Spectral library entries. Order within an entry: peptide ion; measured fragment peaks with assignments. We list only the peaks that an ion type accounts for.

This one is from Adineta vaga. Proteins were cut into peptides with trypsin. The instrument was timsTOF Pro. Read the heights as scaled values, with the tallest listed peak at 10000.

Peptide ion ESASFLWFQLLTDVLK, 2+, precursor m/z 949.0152
270.1081: 1332 [b3-H2O]
288.1214: 1150 [b3]
359.2700: 1951 [y3]
575.3414: 4004 [y5]
607.3073: 5664 [a6]
617.2917: 3132 [b6-H2O]
635.3001: 3633 [b6]
688.4204: 2847 [y6]
801.5120: 3909 [y7]
803.3790: 2181 [b7-H2O]
821.3832: 3538 [b7]
929.5761: 4995 [y8]
1262.7095: 10000 [y10]
Match probability: 0.99

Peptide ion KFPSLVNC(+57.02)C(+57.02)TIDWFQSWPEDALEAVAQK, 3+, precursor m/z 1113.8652
346.2117: 442 [y3]
445.2775: 201 [y4]
516.3136: 160 [y5]
645.3568: 140 [y6]
672.4109: 104 [b6]
678.8453: 296 [y12++]
758.4406: 215 [y7]
786.3898: 374 [y14++]
829.4881: 168 [y8]
859.9243: 103 [y15++]
1170.6003: 2598 [y11]
1207.5476: 156 [b10]
1348.1208: 122 [b22++]
1356.6787: 315 [y12]
1435.6659: 138 [b12]
1443.7145: 305 [y13]
1621.7472: 212 [b13]
1896.8846: 863 [b15]
1965.8958: 483 [b16-H2O]
1983.9211: 858 [b16]
2142.0078: 500 [a17]
2151.9712: 1492 [b17-H2O]
2169.9895: 1870 [b17]
2824.2661: 139 [b23]
3339.5784: 10000 [parent]
Match probability: 0.99